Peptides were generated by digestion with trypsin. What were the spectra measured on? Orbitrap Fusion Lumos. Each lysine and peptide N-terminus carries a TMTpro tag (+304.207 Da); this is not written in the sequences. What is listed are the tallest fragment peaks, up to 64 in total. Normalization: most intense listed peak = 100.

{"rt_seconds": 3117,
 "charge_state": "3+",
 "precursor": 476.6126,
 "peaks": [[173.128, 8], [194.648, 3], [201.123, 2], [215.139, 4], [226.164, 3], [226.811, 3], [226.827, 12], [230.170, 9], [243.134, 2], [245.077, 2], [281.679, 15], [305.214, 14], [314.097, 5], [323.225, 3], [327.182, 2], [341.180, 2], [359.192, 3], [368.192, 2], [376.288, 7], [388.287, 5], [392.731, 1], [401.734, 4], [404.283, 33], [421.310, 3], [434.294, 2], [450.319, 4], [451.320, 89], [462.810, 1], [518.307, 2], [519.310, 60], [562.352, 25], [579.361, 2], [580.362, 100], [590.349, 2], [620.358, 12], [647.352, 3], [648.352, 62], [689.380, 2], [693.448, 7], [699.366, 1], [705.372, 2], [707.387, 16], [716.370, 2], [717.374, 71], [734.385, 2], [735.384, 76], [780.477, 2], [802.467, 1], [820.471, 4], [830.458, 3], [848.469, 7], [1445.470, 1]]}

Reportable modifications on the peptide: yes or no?
No, none to report.

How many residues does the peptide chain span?
Residues: 7.

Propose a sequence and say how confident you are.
{"VDESLEK": "very high"}

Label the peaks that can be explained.
580.362,y2
451.320,y1
735.384,b4
717.374,b4-H2O
648.352,b3
519.310,b2
404.283,b1
562.352,y2-H2O
707.387,a4
281.679,y2-H2O++
305.214,cleaved tag
620.358,a3
173.128,int. SL-CO
376.288,a1
693.448,y3
848.469,b5
820.471,a5
215.139,int. LE-CO
226.164,y1++
830.458,b5-H2O
201.123,int. SL
780.477,y4
243.134,int. LE
245.077,int. DE
434.294,y1-NH3

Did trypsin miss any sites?
Missed cleavages: none.

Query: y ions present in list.
y1, y2, y3 and y4.

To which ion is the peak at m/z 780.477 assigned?
Identity of m/z 780.477: y4 - the last 4 residues (SLEK), charge 1+.